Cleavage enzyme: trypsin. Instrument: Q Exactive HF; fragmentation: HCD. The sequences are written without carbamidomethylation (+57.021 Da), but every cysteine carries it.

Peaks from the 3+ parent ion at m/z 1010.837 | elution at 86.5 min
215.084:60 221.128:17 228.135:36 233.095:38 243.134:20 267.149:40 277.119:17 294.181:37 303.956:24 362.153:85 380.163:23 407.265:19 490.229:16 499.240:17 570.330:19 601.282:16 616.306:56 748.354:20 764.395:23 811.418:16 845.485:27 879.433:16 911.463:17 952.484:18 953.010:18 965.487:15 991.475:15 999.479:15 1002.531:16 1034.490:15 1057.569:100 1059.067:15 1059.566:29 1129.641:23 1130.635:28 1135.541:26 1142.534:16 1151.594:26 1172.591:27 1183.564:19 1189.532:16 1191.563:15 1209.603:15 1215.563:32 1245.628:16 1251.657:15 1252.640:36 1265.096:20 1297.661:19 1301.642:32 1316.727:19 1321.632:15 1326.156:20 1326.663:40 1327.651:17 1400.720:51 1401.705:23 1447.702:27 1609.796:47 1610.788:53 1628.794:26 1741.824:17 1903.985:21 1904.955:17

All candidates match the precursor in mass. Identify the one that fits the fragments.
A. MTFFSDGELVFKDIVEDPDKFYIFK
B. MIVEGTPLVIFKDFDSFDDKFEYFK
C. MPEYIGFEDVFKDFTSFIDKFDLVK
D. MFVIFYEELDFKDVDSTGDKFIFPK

MTFFSDGELVFKDIVEDPDKFYIFK, option A.

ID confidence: 0.99
Ion assignments:
294.181  y2
407.265  y3
570.330  y4
845.485  y6
1057.569  y8
1172.591  y9
1301.642  y10
1400.720  y11
1628.794  y13
1903.985  y15
952.484  y15 2+
1151.594  y19 2+
1252.640  y21 2+
1326.156  y22 2+
233.095  b2
380.163  b3
1610.788  y13-H2O
215.084  b2-H2O
362.153  b3-H2O
243.134  internal-EL
764.395  internal-PDKFYI
1326.663  y22 2+ isotope